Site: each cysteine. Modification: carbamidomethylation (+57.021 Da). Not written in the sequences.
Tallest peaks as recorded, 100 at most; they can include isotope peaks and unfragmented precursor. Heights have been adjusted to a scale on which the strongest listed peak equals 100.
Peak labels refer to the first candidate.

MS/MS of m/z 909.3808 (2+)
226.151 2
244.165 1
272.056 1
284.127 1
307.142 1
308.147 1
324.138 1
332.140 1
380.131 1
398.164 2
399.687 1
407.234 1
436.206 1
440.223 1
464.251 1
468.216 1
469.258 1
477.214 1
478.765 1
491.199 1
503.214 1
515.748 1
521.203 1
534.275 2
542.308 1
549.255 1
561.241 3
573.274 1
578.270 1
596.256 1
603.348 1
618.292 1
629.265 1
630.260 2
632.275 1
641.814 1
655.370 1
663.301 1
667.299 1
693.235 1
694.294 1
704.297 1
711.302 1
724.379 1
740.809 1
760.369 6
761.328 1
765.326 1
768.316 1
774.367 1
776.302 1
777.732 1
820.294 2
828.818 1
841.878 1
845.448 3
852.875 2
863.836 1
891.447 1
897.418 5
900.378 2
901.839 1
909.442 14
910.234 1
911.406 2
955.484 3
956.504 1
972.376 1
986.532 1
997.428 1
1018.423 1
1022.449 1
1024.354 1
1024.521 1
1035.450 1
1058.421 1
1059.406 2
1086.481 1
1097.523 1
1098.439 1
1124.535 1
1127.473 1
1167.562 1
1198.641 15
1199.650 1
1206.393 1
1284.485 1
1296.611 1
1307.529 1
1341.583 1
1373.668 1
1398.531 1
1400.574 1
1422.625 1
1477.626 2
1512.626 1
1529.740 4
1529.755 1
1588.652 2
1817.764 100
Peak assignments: [(307.142, "y2 +CK"), (534.275, "y5 +GGI"), (760.369, "y7 +PE"), (897.418, "y8 +H"), (1097.523, "y10 +AE"), (549.255, "y10^2"), (629.265, "y11^2 +C"), (1477.626, "y13 +GY"), (398.164, "b4"), (561.241, "b5 +Y"), (1058.421, "b9"), (1284.485, "b11 +PE"), (1398.531, "b13 +GG"), (1588.652, "y14-NH3"), (900.378, "precursor-H2O^2"), (1817.764, "precursor")]
Leading candidate: [-17.0265]-QTQGYCAEHPEGGICK [probable, 90%]
Calculated mass: 1816.7509 Da; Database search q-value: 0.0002; Protein: P2X purinoceptor 1 (P2RX1, P51575); Residues: 112-127; Measured neutral mass: 1816.747 Da; Order not shown by the fragments: Q1-Q3, A7-E8, P10-E11, C15-K16

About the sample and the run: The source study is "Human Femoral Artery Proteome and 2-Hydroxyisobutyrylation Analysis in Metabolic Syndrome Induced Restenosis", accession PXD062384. Sample source (organism): Homo sapiens. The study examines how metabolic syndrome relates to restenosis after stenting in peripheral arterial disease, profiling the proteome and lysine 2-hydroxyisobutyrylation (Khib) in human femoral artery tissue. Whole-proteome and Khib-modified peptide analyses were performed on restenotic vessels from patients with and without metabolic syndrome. Proteolysis was carried out with trypsin. These spectra were measured on timsTOF Pro. Fragments with a clear isotope pattern were recalculated as singly charged ions.